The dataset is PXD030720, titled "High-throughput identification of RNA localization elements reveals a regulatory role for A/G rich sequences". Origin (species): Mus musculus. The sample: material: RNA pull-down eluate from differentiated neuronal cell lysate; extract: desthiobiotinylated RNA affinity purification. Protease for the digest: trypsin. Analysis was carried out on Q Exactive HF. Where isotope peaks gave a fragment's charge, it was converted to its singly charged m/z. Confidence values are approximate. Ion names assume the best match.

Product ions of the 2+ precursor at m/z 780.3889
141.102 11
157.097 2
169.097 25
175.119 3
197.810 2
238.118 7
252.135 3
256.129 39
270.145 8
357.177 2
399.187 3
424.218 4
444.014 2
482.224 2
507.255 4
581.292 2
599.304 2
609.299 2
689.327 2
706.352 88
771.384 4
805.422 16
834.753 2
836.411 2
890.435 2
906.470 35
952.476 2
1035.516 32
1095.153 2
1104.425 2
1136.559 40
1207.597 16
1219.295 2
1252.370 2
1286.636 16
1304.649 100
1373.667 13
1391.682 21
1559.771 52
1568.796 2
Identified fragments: a2 = 141.10, b2 = 169.10, y1 = 175.12, b3-H2O = 238.12, internal PAT-H2O = 252.14, b3 = 256.13, internal PAT = 270.15, internal SPAT = 357.18, internal PATE = 399.19, b5 = 424.22, b6-H2O = 507.26, internal PATETV = 599.30, y5 = 609.30, y6-NH3 = 689.33, y6 = 706.35, prec-H2O^2 = 771.38, y7 = 805.42, b9-H2O = 836.41, y8 = 906.47, y9 = 1035.52, y10 = 1136.56, y11 = 1207.60, y12-H2O = 1286.64, y12 = 1304.65, y13-H2O = 1373.67, y13 = 1391.68, prec = 1559.77
Possible sequences:
1) PASPATETVPAFSER, probability 0.99
Modifications: none
Calculated monoisotopic mass: 1558.7627 Da
Mass error: +0.3 ppm
Bond coverage: 10 of 14
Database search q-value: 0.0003
Species: Mus musculus
Neutral mass: 1558.763 Da